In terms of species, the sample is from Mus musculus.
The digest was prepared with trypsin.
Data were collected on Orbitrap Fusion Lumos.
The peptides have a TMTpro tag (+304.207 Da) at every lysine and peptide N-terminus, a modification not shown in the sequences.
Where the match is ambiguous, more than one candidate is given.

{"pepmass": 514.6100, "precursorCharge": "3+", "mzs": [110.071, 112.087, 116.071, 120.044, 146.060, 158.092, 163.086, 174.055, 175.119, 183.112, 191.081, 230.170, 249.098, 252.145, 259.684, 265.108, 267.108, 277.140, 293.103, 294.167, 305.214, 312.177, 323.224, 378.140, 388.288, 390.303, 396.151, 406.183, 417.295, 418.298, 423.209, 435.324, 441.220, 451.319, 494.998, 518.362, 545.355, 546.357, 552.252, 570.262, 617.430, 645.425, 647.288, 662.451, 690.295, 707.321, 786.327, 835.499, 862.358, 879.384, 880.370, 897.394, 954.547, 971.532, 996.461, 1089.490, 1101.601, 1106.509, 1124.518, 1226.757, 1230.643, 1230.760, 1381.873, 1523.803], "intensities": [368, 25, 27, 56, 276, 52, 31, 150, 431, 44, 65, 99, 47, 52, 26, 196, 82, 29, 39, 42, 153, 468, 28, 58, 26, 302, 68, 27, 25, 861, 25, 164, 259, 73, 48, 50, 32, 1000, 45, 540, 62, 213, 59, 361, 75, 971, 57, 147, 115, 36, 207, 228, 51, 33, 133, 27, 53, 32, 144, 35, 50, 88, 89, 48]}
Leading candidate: IQVW[Trp->Kynurenin]HEEHR 0.90
Error: +0.7 ppm | Intensity explained: 75% | Protein: Moesin (Msn, P26041) | Residues: 172-180
Interpreted peaks:
  546.357 b2
  707.321 y5
  418.298 b1
  570.262 y4
  312.177 y2
  175.119 y1
  110.071 imm(H)
  390.303 a1
  441.220 y3
  897.394 y6
  645.425 b3
  880.370 y6-NH3
  305.214 cleaved tag
  835.499 b4
  1124.518 y8
  996.461 y7
  267.108 HE internal
  690.295 y5-NH3
  396.151 HEE internal
  617.430 a3
  378.140 HEE-H2O internal
  1101.601 b6
  158.092 y1-NH3
  954.547 b5-H2O
  518.362 a2
  1230.643 b7
  249.098 HE-H2O internal
  552.252 y4-H2O
  294.167 y2-H2O
  879.384 y6-H2O
  1106.509 y8-H2O
  423.209 y3-H2O
  112.087 imm(R-NH3)